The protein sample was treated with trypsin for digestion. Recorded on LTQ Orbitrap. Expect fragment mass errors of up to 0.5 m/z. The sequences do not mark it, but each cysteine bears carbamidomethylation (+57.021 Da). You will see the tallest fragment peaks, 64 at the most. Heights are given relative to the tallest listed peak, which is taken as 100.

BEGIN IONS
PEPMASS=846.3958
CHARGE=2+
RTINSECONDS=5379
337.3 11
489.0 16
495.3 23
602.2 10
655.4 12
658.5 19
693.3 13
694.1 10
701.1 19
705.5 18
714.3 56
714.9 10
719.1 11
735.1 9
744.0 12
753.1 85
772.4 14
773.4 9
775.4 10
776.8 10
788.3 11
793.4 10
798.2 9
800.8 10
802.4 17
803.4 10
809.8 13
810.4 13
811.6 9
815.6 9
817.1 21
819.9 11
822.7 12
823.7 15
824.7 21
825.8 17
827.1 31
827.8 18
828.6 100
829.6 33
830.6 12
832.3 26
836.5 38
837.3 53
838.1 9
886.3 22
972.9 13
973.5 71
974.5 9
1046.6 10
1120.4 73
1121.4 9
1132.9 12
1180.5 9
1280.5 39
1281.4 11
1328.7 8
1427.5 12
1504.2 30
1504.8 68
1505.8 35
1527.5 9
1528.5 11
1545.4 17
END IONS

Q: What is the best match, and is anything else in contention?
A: YTFCFSNNYGTALK(+6) (very strong)

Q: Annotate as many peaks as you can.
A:
y3 337.3
y5 495.3
y6 658.5
y7 772.4
y8 886.3
y9 973.5
y10 1120.4
y11 1280.5
y12 1427.5
y12++ 714.3
y13 1528.5
b5 719.1
b5-H2O 701.1
b6-H2O 788.3
b9-NH3 1180.5
precursor-H2O++ 837.3
y9 isotope 974.5
y10 isotope 1121.4
y11 isotope 1281.4

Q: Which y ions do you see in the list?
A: y3, y5, y6, y7, y8, y9, y10, y11, y12 and y13.